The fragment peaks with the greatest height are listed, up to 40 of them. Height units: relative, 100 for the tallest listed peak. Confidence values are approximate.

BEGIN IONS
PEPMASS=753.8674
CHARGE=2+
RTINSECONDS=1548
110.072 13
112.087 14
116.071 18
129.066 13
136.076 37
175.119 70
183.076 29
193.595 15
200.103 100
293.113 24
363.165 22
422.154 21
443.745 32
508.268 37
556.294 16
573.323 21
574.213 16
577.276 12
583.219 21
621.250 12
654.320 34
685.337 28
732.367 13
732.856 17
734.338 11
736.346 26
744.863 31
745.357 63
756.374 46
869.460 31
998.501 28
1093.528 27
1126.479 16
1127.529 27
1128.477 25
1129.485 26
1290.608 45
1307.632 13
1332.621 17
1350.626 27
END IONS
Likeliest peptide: AQYEELAEQNRR
Match confidence: secure, 99%
Molecular formula: C62H99N21O23
Explained intensity: 71%
Bonds covered: 7 of 11
Taxon: Homo sapiens
Precursor neutral mass: 1505.720 Da
Order not fixed by the main ion series: A1-Q2, A7-E8, Q9-R11
Interpreted peaks: R-17 immonium = 112.087; Y immonium = 136.076; y1 = 175.119; b2-17 = 183.076; b2 = 200.103; int. YE = 293.113; b3 = 363.165; int. YEE = 422.154; y7^2 = 443.745; y8^2 = 508.268; y4-17 = 556.294; y4 = 573.323; b5 = 621.250; y10^2 = 654.320; y5-17 = 685.337; b6 = 734.338; prec-18^2 = 744.863; prec-17^2 = 745.357; y6-17 = 756.374; y7-17 = 869.460; y8-17 = 998.501; y10-17 = 1290.608; y10 = 1307.632; b11 = 1332.621

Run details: Taxonomy: Homo sapiens. Experimental condition: material: saliva; clinical group: healthy; fraction: 6. Proteolysis: trypsin. Spectra were acquired by HCD fragmentation.